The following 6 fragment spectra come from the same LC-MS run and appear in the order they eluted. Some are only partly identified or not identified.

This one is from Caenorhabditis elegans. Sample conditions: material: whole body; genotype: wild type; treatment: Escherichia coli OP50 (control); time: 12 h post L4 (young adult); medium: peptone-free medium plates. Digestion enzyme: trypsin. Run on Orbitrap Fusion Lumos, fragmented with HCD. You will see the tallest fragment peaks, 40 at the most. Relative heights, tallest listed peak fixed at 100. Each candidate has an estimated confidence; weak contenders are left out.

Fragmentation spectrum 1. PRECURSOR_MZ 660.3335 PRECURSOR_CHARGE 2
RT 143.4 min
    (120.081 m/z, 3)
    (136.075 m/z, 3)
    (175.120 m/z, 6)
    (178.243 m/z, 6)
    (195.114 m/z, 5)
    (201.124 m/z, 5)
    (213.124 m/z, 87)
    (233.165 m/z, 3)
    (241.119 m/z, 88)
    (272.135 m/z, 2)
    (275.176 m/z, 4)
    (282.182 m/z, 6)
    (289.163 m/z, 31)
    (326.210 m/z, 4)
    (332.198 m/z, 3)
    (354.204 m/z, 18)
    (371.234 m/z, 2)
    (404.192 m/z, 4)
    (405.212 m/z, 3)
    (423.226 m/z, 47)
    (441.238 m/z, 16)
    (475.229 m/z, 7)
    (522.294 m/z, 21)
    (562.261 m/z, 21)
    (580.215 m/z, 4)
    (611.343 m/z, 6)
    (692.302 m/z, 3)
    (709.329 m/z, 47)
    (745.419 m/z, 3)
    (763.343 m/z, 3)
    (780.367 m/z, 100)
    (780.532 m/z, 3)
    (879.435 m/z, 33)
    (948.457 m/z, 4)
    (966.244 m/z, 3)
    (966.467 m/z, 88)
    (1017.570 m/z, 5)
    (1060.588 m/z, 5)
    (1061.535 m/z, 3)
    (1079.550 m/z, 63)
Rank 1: [Delta:H(2)C(2)]-DVLSVAFSADNR (85%); alternatively none of these (15%)
Bond coverage: 10 of 11
Neutral mass: 1318.652 Da
Annotation:
    (120.081 m/z, 3) "imm. F"
    (136.075 m/z, 3) "none"
    (175.120 m/z, 6) "y1"
    (178.243 m/z, 6) "none"
    (195.114 m/z, 5) "none"
    (201.124 m/z, 5) "LS internal"
    (213.124 m/z, 87) "a2"
    (233.165 m/z, 3) "none"
    (241.119 m/z, 88) "b2"
    (272.135 m/z, 2) "y2-NH3"
    (275.176 m/z, 4) "none"
    (282.182 m/z, 6) "none"
    (289.163 m/z, 31) "y2"
    (326.210 m/z, 4) "a3"
    (332.198 m/z, 3) "none"
    (354.204 m/z, 18) "b3"
    (371.234 m/z, 2) "LSVA internal"
    (404.192 m/z, 4) "y3"
    (405.212 m/z, 3) "SVAF internal"
    (423.226 m/z, 47) "b4-H2O"
    (441.238 m/z, 16) "b4"
    (475.229 m/z, 7) "y4"
    (522.294 m/z, 21) "b5-H2O"
    (562.261 m/z, 21) "y5"
    (580.215 m/z, 4) "none"
    (611.343 m/z, 6) "b6"
    (692.302 m/z, 3) "y6-NH3"
    (709.329 m/z, 47) "y6"
    (745.419 m/z, 3) "none"
    (763.343 m/z, 3) "y7-NH3"
    (780.367 m/z, 100) "y7"
    (780.532 m/z, 3) "none"
    (879.435 m/z, 33) "y8"
    (948.457 m/z, 4) "y9-H2O"
    (966.244 m/z, 3) "none"
    (966.467 m/z, 88) "y9"
    (1017.570 m/z, 5) "none"
    (1060.588 m/z, 5) "none"
    (1061.535 m/z, 3) "y10-H2O"
    (1079.550 m/z, 63) "y10"

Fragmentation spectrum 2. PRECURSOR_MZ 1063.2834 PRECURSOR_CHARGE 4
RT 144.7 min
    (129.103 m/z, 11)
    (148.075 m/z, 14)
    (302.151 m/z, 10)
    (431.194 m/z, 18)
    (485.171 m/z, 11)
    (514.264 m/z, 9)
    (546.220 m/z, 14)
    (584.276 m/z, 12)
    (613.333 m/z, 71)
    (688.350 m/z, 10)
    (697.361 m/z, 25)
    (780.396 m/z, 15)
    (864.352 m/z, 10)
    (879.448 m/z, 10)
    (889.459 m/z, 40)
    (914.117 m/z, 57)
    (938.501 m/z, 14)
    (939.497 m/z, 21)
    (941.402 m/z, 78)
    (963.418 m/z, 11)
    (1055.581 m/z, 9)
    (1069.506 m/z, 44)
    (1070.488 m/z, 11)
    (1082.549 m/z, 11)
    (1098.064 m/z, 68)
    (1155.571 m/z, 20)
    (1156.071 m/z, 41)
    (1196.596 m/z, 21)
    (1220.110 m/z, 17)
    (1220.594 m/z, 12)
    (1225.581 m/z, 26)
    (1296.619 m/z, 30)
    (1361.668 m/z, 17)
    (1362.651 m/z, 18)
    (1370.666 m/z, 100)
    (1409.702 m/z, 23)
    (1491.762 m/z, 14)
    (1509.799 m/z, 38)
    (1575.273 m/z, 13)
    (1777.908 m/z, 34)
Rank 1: KEGAQVPLDGSNITVPGFEN[Deamidated]GNFVGPTILAGVKPNMTC[Carbamidomethyl]YR picked at isotope +1 (90%)
Bond coverage: 15 of 39
Neutral mass: 4249.104 Da (M+1 peak)
Annotation:
    (129.103 m/z, 11) "none"
    (148.075 m/z, 14) "none"
    (302.151 m/z, 10) "PGF internal"
    (431.194 m/z, 18) "PGFE internal"
    (485.171 m/z, 11) "none"
    (514.264 m/z, 9) "b5"
    (546.220 m/z, 14) "PGFEN[Deamidated] internal"
    (584.276 m/z, 12) "none"
    (613.333 m/z, 71) "b6"
    (688.350 m/z, 10) "none"
    (697.361 m/z, 25) "b14-NH3²⁺"
    (780.396 m/z, 15) "none"
    (864.352 m/z, 10) "none"
    (879.448 m/z, 10) "none"
    (889.459 m/z, 40) "y16²⁺"
    (914.117 m/z, 57) "y25³⁺"
    (938.501 m/z, 14) "b9"
    (939.497 m/z, 21) "b9 M+1"
    (941.402 m/z, 78) "y7"
    (963.418 m/z, 11) "none"
    (1055.581 m/z, 9) "none"
    (1069.506 m/z, 44) "y8"
    (1070.488 m/z, 11) "none"
    (1082.549 m/z, 11) "b11"
    (1098.064 m/z, 68) "y20²⁺"
    (1155.571 m/z, 20) "y21²⁺"
    (1156.071 m/z, 41) "y21²⁺ M+1"
    (1196.596 m/z, 21) "b12"
    (1220.110 m/z, 17) "y22²⁺"
    (1220.594 m/z, 12) "none"
    (1225.581 m/z, 26) "y10"
    (1296.619 m/z, 30) "y11"
    (1361.668 m/z, 17) "y25-H2O²⁺"
    (1362.651 m/z, 18) "none"
    (1370.666 m/z, 100) "y25²⁺"
    (1409.702 m/z, 23) "y12"
    (1491.762 m/z, 14) "b15-H2O"
    (1509.799 m/z, 38) "b15"
    (1575.273 m/z, 13) "y29-H2O²⁺"
    (1777.908 m/z, 34) "y16"

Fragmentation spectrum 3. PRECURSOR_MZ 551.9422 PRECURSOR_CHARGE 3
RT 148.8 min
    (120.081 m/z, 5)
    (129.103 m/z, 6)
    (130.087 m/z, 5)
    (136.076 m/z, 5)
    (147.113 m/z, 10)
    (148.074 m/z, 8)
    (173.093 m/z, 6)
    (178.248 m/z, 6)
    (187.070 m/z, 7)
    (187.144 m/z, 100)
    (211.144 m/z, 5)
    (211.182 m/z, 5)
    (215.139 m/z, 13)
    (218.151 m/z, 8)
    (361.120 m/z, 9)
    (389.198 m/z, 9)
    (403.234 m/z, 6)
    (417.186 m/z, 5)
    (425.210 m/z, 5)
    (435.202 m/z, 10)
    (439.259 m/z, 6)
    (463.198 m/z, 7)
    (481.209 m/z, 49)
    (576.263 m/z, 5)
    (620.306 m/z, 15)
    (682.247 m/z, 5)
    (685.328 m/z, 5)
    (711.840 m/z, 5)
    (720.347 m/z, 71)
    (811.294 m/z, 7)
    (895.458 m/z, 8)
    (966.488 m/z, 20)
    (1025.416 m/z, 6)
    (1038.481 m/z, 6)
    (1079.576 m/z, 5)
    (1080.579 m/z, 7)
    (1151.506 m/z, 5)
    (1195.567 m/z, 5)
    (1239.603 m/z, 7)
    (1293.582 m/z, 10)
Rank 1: TIAEC[Carbamidomethyl]LADELINAAK, carrying a sodium ion in place of a proton (+21.982 Da) at an undetermined site (90%)
Neutral mass: 1652.805 Da
Annotation:
    (120.081 m/z, 5) "none"
    (129.103 m/z, 6) "y1-H2O"
    (130.087 m/z, 5) "y1-NH3"
    (136.076 m/z, 5) "none"
    (147.113 m/z, 10) "y1"
    (148.074 m/z, 8) "none"
    (173.093 m/z, 6) "none"
    (178.248 m/z, 6) "none"
    (187.070 m/z, 7) "AD internal"
    (187.144 m/z, 100) "a2"
    (211.144 m/z, 5) "none"
    (211.182 m/z, 5) "none"
    (215.139 m/z, 13) "b2"
    (218.151 m/z, 8) "y2"
    (361.120 m/z, 9) "AEC[Carbamidomethyl] internal"
    (389.198 m/z, 9) "none"
    (403.234 m/z, 6) "y4"
    (417.186 m/z, 5) "none"
    (425.210 m/z, 5) "none"
    (435.202 m/z, 10) "none"
    (439.259 m/z, 6) "none"
    (463.198 m/z, 7) "none"
    (481.209 m/z, 49) "none"
    (576.263 m/z, 5) "none"
    (620.306 m/z, 15) "y11²⁺"
    (682.247 m/z, 5) "none"
    (685.328 m/z, 5) "none"
    (711.840 m/z, 5) "y13-NH3²⁺"
    (720.347 m/z, 71) "y13²⁺"
    (811.294 m/z, 7) "none"
    (895.458 m/z, 8) "y8"
    (966.488 m/z, 20) "y9"
    (1025.416 m/z, 6) "b9"
    (1038.481 m/z, 6) "none"
    (1079.576 m/z, 5) "y10"
    (1080.579 m/z, 7) "y10 M+1"
    (1151.506 m/z, 5) "none"
    (1195.567 m/z, 5) "none"
    (1239.603 m/z, 7) "y11"
    (1293.582 m/z, 10) "none"

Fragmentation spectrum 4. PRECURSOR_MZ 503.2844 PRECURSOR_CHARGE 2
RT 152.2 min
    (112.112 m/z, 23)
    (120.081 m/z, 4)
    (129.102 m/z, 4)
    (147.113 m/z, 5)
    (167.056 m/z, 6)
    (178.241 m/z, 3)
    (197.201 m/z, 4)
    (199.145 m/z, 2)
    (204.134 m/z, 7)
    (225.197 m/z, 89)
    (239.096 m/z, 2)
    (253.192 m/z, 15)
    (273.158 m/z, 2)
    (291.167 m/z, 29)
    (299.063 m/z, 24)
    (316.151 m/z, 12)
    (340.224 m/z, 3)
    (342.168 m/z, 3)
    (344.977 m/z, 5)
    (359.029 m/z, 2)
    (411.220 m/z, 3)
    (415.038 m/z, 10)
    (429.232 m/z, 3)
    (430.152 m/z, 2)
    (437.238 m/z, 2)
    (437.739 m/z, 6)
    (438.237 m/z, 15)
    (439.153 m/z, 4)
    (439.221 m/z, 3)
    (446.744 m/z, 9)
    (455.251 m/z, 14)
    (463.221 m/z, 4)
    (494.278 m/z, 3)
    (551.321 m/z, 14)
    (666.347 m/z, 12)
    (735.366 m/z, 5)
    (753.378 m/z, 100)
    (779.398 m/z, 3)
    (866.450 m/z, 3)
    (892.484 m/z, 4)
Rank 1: no peptide assigned
Neutral mass: 1004.554 Da

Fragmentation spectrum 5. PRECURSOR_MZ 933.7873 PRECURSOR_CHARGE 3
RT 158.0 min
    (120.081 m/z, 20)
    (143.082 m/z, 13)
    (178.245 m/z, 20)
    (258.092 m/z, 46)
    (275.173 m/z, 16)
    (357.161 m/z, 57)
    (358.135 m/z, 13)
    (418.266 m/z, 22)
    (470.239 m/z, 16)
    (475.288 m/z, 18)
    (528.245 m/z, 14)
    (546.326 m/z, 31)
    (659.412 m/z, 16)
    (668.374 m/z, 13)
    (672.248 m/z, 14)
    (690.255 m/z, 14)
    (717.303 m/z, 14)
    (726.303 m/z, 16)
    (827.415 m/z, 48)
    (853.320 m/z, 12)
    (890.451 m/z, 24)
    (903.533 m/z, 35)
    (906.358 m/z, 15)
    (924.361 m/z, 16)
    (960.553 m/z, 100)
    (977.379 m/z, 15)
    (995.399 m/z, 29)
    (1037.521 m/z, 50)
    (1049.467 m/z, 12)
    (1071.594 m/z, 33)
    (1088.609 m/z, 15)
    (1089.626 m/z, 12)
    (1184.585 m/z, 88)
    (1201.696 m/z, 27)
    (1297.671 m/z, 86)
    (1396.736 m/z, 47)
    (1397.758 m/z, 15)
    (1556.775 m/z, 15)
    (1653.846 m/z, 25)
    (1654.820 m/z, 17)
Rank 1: N[Deamidated]GTETDAYAAVGDNAFLQGPFIATVQK (85%); alternatively none of these (15%)
Bond coverage: 12 of 26
Neutral mass: 2798.340 Da
Annotation:
    (120.081 m/z, 20) "imm. F"
    (143.082 m/z, 13) "none"
    (178.245 m/z, 20) "none"
    (258.092 m/z, 46) "none"
    (275.173 m/z, 16) "y2"
    (357.161 m/z, 57) "none"
    (358.135 m/z, 13) "GDNA internal"
    (418.266 m/z, 22) "none"
    (470.239 m/z, 16) "none"
    (475.288 m/z, 18) "y4"
    (528.245 m/z, 14) "none"
    (546.326 m/z, 31) "y5"
    (659.412 m/z, 16) "y6"
    (668.374 m/z, 13) "none"
    (672.248 m/z, 14) "b7-H2O"
    (690.255 m/z, 14) "b7"
    (717.303 m/z, 14) "none"
    (726.303 m/z, 16) "none"
    (827.415 m/z, 48) "none"
    (853.320 m/z, 12) "b8"
    (890.451 m/z, 24) "none"
    (903.533 m/z, 35) "y8"
    (906.358 m/z, 15) "b9-H2O"
    (924.361 m/z, 16) "b9"
    (960.553 m/z, 100) "y9"
    (977.379 m/z, 15) "b10-H2O"
    (995.399 m/z, 29) "b10"
    (1037.521 m/z, 50) "none"
    (1049.467 m/z, 12) "none"
    (1071.594 m/z, 33) "y10-NH3"
    (1088.609 m/z, 15) "y10"
    (1089.626 m/z, 12) "none"
    (1184.585 m/z, 88) "none"
    (1201.696 m/z, 27) "y11"
    (1297.671 m/z, 86) "none"
    (1396.736 m/z, 47) "none"
    (1397.758 m/z, 15) "none"
    (1556.775 m/z, 15) "none"
    (1653.846 m/z, 25) "none"
    (1654.820 m/z, 17) "none"

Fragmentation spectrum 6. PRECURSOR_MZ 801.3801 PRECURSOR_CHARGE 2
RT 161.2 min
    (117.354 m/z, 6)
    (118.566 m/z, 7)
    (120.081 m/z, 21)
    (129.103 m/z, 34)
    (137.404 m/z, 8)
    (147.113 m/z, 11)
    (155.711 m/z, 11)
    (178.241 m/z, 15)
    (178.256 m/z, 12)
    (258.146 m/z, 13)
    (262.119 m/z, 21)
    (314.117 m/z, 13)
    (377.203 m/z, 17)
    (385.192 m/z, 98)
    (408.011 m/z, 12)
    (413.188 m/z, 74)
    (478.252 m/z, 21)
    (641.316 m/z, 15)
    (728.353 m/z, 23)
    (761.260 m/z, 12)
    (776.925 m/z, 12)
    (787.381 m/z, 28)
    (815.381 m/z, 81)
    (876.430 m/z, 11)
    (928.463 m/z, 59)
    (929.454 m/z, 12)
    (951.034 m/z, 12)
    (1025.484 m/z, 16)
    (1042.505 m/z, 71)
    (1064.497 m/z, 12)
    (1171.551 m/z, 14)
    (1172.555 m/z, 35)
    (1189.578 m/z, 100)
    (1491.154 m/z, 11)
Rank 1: C[Pyro-carbamidomethyl]LGVFNLSSYTTEK (70%); alternatively none of these (30%)
Neutral mass: 1600.746 Da
Annotation:
    (117.354 m/z, 6) "none"
    (118.566 m/z, 7) "none"
    (120.081 m/z, 21) "imm. F"
    (129.103 m/z, 34) "y1-H2O"
    (137.404 m/z, 8) "none"
    (147.113 m/z, 11) "y1"
    (155.711 m/z, 11) "none"
    (178.241 m/z, 15) "none"
    (178.256 m/z, 12) "none"
    (258.146 m/z, 13) "y2-H2O"
    (262.119 m/z, 21) "FN internal"
    (314.117 m/z, 13) "b3"
    (377.203 m/z, 17) "y3"
    (385.192 m/z, 98) "a4"
    (408.011 m/z, 12) "none"
    (413.188 m/z, 74) "b4"
    (478.252 m/z, 21) "y4"
    (641.316 m/z, 15) "y5"
    (728.353 m/z, 23) "y6"
    (761.260 m/z, 12) "none"
    (776.925 m/z, 12) "none"
    (787.381 m/z, 28) "b7"
    (815.381 m/z, 81) "y7"
    (876.430 m/z, 11) "none"
    (928.463 m/z, 59) "y8"
    (929.454 m/z, 12) "none"
    (951.034 m/z, 12) "none"
    (1025.484 m/z, 16) "y9-NH3"
    (1042.505 m/z, 71) "y9"
    (1064.497 m/z, 12) "none"
    (1171.551 m/z, 14) "none"
    (1172.555 m/z, 35) "y10-NH3"
    (1189.578 m/z, 100) "y10"
    (1491.154 m/z, 11) "none"